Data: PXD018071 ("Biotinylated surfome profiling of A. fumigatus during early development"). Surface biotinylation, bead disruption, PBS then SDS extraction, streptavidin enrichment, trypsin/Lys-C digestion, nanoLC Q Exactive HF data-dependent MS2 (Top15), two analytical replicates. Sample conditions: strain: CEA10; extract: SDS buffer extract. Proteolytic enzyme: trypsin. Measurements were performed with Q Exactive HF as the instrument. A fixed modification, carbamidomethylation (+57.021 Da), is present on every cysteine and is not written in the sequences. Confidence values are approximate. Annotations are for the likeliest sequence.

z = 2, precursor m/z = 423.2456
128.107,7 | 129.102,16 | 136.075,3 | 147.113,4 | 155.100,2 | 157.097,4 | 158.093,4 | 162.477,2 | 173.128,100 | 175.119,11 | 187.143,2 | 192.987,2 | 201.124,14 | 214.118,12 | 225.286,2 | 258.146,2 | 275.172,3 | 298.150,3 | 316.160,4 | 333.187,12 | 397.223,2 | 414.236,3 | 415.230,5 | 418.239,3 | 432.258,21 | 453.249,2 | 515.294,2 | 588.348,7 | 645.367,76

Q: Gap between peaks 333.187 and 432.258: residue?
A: They sit 99.071 apart, and that matches valine (V) (residue mass 99.068).

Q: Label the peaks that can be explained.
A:
- y1 +R, 175.119
- y3 +GT, 333.187
- y4 +V, 432.258
- y5 +K[Formyl], 588.348
- y6 +G, 645.367
- b2 +SL, 201.124
- b3 +G, 258.146
- b4 +K[Formyl], 414.236
- y1-NH3, 158.093
- y3-NH3, 316.160
- y4-NH3, 415.230
- a2, 173.128
- internal-VG-CO, 129.102
- internal-VG, 157.097
- internal-GK[Formyl], 214.118

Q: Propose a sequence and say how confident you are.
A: SLGK[Formyl]VGTR
Match probability: 0.90

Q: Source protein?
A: Albumin (ALB, P02769, Bos taurus), residues 452 to 459.

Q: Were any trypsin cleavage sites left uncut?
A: No, none.